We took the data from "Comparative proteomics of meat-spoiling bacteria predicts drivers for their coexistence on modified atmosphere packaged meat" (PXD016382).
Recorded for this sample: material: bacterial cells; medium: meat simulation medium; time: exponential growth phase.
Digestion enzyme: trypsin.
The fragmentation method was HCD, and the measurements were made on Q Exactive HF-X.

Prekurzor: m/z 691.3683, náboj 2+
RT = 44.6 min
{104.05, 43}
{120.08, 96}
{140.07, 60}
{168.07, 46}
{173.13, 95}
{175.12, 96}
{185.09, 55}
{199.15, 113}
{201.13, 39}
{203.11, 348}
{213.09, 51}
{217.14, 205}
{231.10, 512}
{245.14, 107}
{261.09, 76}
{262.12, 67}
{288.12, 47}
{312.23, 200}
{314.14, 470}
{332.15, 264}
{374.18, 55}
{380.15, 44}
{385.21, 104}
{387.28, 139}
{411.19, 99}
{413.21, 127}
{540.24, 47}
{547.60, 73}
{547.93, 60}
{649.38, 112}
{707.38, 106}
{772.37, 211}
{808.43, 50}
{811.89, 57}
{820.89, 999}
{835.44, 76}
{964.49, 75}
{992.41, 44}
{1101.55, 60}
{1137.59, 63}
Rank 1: MLTDLTPQTAYK
Est. probability: 0.90
Other possibilities: none found
Modified residues: none; Elemental formula: C61H100N14O20S; Share of listed intensity explained: 10%; Backbone bonds with an ion: 3 of 11; Source protein: HD domain-containing protein (BTBSAS_60087, A0A1D2L385); Location: 254-265; Precursor neutral mass: 1380.722 Da
Annotation:
  707.38 y6
  808.43 y7
  1137.59 y10
  245.14 b2
  217.14 a2
  104.05 immonium M